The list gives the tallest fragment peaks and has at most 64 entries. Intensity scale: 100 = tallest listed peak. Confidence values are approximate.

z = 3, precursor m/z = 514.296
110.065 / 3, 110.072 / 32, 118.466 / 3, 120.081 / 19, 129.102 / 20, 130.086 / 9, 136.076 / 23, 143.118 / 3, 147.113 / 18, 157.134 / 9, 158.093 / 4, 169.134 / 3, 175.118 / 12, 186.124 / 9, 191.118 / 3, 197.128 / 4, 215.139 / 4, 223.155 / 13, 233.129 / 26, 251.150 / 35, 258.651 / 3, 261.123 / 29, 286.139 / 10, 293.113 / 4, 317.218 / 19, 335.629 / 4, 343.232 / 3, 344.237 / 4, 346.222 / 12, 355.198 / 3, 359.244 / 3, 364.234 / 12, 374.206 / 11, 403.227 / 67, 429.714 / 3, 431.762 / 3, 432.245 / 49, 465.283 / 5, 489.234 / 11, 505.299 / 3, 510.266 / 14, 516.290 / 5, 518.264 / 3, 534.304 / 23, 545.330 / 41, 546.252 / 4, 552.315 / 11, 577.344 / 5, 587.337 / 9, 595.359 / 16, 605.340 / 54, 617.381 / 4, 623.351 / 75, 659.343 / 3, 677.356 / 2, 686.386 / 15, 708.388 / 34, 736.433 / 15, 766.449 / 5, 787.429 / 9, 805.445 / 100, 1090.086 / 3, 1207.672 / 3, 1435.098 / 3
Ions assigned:
  147.11 y1 +K
  317.22 y3 +GI
  432.25 y4 +N[Deamidated]
  545.33 y5 +I
  708.39 y6 +Y
  805.45 y7 +P
  403.23 y7++
  251.15 b2 +HL
  364.23 b3 +I
  465.28 b4 +T
  552.32 b5 +S
  623.35 b6 +A
  736.43 b7 +I
  129.10 y1-H2O
  130.09 y1-NH3
  346.22 b3-H2O
  534.30 b5-H2O
  605.34 b6-H2O
  223.16 a2
  595.36 a6
  197.13 int IT-H2O
  215.14 int IT
  233.13 int PY-CO
  261.12 int PY
  286.14 int IN[Deamidated]G
  374.21 int IPY
  489.23 int PYIN[Deamidated]
  546.25 int PYIN[Deamidated]G
  659.34 int PYIN[Deamidated]GI
  110.07 H immonium
  136.08 Y immonium
Possible sequences:
1. HLITSAIPYIN[Deamidated]GIK (90%)
2. HLITSALPYIN[Deamidated]GIK (10%)
Leucine and isoleucine cannot be told apart here.
Formula: C72H117N17O20; Calculated monoisotopic mass: 1539.8661 Da; Intensity explained: 82%; Bonds covered: 11 of 13; Species: Paracoccus denitrificans; Measured neutral mass: 1539.866 Da

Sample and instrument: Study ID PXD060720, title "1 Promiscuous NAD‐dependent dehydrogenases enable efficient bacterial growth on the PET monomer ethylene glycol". Sample: Paracoccus denitrificans SD1. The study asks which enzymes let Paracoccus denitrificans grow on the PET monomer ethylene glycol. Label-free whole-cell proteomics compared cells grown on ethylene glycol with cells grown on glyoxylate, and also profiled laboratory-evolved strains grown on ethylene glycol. Cell pellets lysed in detergent with heat and sonication, reduced (TCEP), alkylated (iodoacetamide), SP3 cleanup and tryptic digest, C18 desalting; nanoLC C18 reversed-phase, Orbitrap, data-independent acquisition. Conditions of this sample: material: cells. Enzymatic digestion was performed using trypsin. The spectra come from Orbitrap Exploris 480, and fragmentation was by HCD.